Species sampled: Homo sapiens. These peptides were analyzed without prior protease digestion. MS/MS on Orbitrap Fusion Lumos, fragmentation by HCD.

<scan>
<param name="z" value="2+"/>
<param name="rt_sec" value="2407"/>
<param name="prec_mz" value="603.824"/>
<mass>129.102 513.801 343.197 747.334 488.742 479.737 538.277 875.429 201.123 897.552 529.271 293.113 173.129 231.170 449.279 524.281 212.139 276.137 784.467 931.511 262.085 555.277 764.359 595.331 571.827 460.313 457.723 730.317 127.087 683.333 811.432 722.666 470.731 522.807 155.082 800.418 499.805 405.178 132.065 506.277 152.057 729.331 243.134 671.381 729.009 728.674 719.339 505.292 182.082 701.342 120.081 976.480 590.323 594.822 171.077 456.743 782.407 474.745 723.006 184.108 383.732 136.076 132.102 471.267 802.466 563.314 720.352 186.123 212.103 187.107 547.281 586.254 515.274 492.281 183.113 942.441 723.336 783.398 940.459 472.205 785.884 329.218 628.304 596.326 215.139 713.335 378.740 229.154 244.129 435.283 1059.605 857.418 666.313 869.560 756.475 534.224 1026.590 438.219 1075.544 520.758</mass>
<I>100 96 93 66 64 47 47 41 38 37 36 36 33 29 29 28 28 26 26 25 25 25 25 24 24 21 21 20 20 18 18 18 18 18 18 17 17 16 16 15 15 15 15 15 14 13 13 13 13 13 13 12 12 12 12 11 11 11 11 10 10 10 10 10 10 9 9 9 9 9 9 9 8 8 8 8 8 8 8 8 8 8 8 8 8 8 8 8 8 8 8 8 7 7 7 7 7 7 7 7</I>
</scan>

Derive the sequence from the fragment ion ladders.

The precursor ion (m/z 603.824, charge 2+) has a neutral mass of 1205.633 Da.

From a start of water plus a proton (19.018), the y ions read from the C-terminal end:
y1 132.102: +113.084 = L/I
y2 231.170: +99.068 = V
y4 460.313: +229.143 = tentatively K + T, order unknown
y 802.466: +342.153 = a gap, left open
y 931.511: +129.045 = E
y 1059.605: +128.094 = K
End of the y ladder to MH+: 147.04 = M(+15.99)

b series (read from the N-terminus; start 1.007, a proton):
b2 276.137: +275.130 = tentatively F + Q, or K + M(+15.99), order unknown
b3 405.178: +129.041 = E
b4 534.224: +129.046 = E
b6 747.334: +213.110 = tentatively G + R, or N + V, order unknown
b7 875.429: +128.095 = K
b8 976.480: +101.051 = T
b9 1075.544: +99.064 = V
Last b ion to whole peptide (MH+, less water): 113.09 = L/I

Combined: M[Oxidation]KEE<213.110>KTVL. These steps give only the mass of each gap. Each L may be isoleucine.

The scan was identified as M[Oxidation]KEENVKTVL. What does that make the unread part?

NV weighs 213.111, for the gap of 213.110.
The peptide's calculated mass is 1205.633 Da.

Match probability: 0.99
Matched peaks:
747.334,b6
488.742,b8(2+)
479.737,b8-H2O(2+)
538.277,b9(2+)
875.429,b7
529.271,b9-H2O(2+)
231.170,y2
212.139,b2-CH4SO
276.137,b2
931.511,y8
571.827,precursor-CH4SO(2+)
460.313,y4
683.333,b6-CH4SO
811.432,b7-CH4SO
405.178,b3
719.339,a6
976.480,b8
594.822,precursor-H2O(2+)
132.102,y1
802.466,y7
472.205,internal EENV
329.218,internal VKT
1059.605,y9
857.418,b7-H2O
534.224,b4
438.219,b7(2+)
1075.544,b9